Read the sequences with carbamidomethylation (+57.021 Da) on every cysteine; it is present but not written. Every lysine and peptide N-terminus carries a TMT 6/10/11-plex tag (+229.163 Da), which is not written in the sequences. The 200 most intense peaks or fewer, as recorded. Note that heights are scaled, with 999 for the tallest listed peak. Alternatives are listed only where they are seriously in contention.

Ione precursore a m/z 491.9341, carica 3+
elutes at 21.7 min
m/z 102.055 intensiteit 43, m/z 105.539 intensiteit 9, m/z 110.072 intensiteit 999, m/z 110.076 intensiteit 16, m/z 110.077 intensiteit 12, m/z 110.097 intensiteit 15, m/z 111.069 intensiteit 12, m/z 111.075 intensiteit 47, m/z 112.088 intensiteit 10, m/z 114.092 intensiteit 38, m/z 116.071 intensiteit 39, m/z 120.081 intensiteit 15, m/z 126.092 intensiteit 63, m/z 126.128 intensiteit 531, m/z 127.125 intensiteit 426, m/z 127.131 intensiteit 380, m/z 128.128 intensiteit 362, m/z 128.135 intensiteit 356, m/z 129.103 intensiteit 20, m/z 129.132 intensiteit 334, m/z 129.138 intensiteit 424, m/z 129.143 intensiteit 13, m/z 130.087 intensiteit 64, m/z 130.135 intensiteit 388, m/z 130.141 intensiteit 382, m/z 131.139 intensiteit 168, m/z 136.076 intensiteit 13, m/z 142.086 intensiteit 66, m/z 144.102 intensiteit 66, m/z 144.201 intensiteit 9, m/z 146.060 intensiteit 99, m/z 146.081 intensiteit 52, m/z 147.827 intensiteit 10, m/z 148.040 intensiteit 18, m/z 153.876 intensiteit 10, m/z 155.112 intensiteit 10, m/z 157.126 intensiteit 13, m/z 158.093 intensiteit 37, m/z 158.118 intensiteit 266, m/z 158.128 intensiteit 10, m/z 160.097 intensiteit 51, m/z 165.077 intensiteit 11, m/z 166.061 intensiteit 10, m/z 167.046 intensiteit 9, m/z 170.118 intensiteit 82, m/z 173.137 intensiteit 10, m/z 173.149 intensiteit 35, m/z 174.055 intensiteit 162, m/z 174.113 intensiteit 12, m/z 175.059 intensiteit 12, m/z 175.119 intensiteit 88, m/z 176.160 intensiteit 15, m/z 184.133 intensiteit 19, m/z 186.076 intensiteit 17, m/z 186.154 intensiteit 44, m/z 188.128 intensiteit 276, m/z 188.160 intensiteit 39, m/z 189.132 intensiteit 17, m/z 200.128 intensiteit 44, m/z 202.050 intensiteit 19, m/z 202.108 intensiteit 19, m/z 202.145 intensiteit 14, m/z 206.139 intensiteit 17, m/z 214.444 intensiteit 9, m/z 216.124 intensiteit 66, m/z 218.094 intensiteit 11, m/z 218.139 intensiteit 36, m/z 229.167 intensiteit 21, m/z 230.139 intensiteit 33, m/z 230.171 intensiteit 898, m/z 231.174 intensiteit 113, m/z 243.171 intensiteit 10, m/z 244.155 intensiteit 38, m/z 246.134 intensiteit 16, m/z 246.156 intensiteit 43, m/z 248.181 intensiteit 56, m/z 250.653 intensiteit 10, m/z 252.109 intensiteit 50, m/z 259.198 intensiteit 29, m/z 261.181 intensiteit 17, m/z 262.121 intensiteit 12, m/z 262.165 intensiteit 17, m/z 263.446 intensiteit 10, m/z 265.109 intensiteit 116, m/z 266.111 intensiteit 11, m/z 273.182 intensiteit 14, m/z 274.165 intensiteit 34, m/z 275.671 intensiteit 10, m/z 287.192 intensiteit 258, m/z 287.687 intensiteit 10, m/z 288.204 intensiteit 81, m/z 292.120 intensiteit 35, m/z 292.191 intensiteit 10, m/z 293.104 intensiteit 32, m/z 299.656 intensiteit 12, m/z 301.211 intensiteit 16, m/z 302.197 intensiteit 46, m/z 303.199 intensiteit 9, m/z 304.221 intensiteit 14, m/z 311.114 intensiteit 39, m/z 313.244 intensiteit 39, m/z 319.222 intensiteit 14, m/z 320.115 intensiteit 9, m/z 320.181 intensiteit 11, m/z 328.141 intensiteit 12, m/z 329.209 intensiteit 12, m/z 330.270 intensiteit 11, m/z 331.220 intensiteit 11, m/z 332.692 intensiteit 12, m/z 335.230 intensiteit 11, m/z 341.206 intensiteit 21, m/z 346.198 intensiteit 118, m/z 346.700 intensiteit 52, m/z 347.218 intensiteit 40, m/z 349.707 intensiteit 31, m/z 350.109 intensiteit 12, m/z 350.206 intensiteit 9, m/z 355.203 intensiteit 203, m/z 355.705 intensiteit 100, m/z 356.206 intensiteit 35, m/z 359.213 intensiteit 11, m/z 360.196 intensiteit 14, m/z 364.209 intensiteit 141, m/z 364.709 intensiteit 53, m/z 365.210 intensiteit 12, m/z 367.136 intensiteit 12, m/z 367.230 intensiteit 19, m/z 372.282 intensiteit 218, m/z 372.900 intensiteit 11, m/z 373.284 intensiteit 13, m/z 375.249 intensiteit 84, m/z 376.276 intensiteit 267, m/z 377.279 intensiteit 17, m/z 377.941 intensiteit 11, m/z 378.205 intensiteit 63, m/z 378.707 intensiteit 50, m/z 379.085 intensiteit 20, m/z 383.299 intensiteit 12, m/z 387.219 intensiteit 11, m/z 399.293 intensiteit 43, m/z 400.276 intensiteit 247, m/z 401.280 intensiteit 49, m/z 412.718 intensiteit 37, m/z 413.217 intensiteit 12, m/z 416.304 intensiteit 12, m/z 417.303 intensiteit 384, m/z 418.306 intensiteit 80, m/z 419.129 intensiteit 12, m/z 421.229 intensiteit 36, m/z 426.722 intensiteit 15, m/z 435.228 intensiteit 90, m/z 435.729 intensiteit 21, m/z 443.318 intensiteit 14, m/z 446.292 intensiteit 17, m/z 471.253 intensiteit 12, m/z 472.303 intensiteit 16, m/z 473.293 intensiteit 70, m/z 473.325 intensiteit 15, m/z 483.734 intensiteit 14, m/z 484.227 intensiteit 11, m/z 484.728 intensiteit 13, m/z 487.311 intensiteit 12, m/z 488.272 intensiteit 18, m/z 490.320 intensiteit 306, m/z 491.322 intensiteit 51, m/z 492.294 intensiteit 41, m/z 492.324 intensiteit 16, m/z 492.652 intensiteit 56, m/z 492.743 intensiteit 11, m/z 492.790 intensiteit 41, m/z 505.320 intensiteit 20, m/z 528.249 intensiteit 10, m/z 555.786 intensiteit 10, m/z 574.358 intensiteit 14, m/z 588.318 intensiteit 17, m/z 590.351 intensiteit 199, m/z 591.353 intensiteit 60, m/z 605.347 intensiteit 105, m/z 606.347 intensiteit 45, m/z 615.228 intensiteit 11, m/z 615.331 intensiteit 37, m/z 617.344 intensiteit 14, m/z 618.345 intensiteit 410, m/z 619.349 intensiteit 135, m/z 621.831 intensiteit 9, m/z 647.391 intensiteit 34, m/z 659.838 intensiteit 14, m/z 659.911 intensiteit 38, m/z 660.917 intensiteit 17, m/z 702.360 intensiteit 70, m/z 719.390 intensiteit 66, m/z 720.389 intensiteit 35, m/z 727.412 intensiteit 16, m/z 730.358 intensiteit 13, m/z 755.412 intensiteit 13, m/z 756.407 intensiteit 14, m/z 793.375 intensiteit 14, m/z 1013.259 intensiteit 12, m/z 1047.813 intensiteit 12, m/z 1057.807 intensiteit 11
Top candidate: GIW[Dioxidation]HNDNK, very likely, 90%
Modifications: dioxidation on W3; Formula: C59[13C]8H102N16[15N]2O19; Calculated monoisotopic mass: 1472.7778 Da; Explained intensity: 62%; Bonds covered: 7 of 7; Order not fixed by the main ion series: none
Explained peaks:
110.072 → imm H
126.128 → tag reporter
127.125 → tag reporter
127.131 → tag reporter
128.128 → tag reporter
128.135 → tag reporter
129.132 → tag reporter
129.138 → tag reporter
129.143 → tag reporter
130.135 → tag reporter
130.141 → tag reporter
131.139 → tag reporter
230.171 → cleaved tag
231.174 → cleaved tag isotope
252.109 → int(HN)
259.198 → a1
287.192 → b1
360.196 → y4^2
367.136 → int(HND)
372.282 → a2
373.284 → a2 isotope
376.276 → y1
377.279 → y1 isotope
378.205 → b4^2
378.707 → b4^2 isotope
400.276 → b2
401.280 → b2 isotope
435.228 → b5^2
435.729 → b5^2 isotope
473.293 → y2-NH3
483.734 → b6-H2O^2
484.227 → b6-NH3^2
484.728 → b6-NH3^2 isotope
490.320 → y2
491.322 → y2 isotope
492.324 → y2 2nd isotope
588.318 → y3-NH3
590.351 → a3
591.353 → a3 isotope
605.347 → y3
606.347 → y3 isotope
618.345 → b3
619.349 → b3 isotope
702.360 → y4-NH3
719.390 → y4
720.389 → y4 isotope
727.412 → a4
755.412 → b4

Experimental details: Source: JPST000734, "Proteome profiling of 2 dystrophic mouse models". The specimen is from Mus musculus. Sample details: strain: C57BL/6 background; material: tibialis anterior muscle; health: mixed: healthy and Duchenne muscular dystrophy models; time: 16 weeks of age; multiplexed genotypes: wild type, mdx, mdx52 (3 mice each); fraction: IEF fraction 71. The proteins had been digested by trypsin. Mass spectrometer: Q Exactive. Fragmentation method: HCD.